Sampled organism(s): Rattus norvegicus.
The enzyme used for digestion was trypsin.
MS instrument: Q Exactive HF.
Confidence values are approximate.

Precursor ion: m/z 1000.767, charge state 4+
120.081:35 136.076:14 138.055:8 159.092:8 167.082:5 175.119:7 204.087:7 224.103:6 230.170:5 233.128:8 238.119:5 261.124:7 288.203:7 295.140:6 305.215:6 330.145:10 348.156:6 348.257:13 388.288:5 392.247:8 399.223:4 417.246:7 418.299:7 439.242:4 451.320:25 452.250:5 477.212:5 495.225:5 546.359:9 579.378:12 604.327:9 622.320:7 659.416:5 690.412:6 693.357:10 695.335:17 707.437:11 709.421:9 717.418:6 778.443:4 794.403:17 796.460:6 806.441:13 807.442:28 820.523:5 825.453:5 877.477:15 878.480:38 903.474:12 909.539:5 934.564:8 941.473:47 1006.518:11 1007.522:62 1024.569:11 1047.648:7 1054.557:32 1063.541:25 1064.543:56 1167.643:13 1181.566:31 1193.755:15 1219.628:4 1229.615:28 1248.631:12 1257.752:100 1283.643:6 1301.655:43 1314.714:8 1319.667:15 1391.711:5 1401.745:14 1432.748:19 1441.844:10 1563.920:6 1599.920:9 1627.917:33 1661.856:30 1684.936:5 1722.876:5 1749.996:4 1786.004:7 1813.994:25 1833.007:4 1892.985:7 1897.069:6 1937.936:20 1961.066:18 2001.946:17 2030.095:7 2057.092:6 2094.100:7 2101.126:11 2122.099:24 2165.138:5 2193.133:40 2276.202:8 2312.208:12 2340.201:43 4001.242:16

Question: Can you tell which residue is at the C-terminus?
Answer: That is arginine (R).

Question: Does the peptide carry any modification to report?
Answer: Yes. Modification list: a TMTpro tag on the N-terminus, oxidation on M1, a TMTpro tag on K5 and carbamidomethylation on C11.

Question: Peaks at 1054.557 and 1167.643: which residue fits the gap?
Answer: They sit 113.086 apart, and that matches leucine or isoleucine (L/I) (residue mass 113.084).

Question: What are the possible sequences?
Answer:
* [+304.2071]-M[+15.9949]YPLK[+304.2071]PSWWFC[+57.0215]AFPYSFLIFVYDEIR (very strong)

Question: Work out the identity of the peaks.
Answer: {"b5": 1257.75, "y7": 941.47, "immonium F": 120.08, "b8": 1627.92, "y8": 1054.56, "y13": 1661.86, "b4-H2O": 807.44, "b9": 1813.99, "b10": 1961.07, "y6": 794.40, "y5": 695.34, "b5-CH4SO": 1193.76, "immonium Y": 136.08, "y11": 1401.75, "y9": 1167.64, "internal PYS-H2O": 330.15, "b7": 1441.84, "a8": 1599.92, "y10": 1314.71, "immonium W": 159.09, "y3": 417.25, "y1": 175.12, "y2": 288.20, "a9": 1786.00, "b11-CH4SO": 2057.09, "internal PYS": 348.16, "intact tag": 305.22, "b10-CH4SO": 1897.07, "b8-CH4SO": 1563.92, "internal FPYS": 495.23, "b1": 452.25, "b4": 825.45, "b9-CH4SO": 1750.00}

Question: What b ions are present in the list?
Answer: b1, b4, b5, b7, b8, b9 and b10.